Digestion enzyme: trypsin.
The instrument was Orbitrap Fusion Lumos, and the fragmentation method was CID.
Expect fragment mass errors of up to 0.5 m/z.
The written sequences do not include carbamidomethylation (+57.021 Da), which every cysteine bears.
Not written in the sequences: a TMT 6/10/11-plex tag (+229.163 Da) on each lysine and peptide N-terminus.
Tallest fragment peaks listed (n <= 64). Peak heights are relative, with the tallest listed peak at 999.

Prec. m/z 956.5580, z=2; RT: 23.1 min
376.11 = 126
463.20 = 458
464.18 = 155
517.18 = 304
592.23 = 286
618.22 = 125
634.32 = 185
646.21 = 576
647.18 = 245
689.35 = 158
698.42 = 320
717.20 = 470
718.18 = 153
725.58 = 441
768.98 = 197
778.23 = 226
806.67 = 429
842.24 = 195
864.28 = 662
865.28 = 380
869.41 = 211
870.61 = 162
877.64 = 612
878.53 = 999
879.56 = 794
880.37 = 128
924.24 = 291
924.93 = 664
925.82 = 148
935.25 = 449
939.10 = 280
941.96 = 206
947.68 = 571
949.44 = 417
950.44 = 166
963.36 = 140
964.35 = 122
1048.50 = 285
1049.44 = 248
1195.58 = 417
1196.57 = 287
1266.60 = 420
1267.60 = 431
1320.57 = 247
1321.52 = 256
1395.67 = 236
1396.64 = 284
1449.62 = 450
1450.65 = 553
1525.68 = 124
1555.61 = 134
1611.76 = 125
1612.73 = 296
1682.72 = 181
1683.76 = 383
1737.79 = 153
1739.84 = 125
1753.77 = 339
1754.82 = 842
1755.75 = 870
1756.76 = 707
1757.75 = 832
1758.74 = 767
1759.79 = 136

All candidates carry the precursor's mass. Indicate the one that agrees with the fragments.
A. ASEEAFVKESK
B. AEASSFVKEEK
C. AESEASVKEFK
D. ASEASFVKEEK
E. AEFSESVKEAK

A, peptide ASEEAFVKESK.

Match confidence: 99%
Peak identities: y1 at 376.11; y2 at 463.20; y2+i at 464.18; b3 at 517.18; y3 at 592.23; a4 at 618.22; b4 at 646.21; b4+i at 647.18; y8^2 at 698.42; b5 at 717.20; b5+i at 718.18; b10^2 at 768.98; b6 at 864.28; b6+i at 865.28; precursor-H2O^2 at 947.68; y4 at 949.44; y4+i at 950.44; b7 at 963.36; y5 at 1048.50; y6 at 1195.58; y6+i at 1196.57; y7 at 1266.60; b8 at 1320.57; b8+i at 1321.52; y8 at 1395.67; b9 at 1449.62; y10 at 1611.76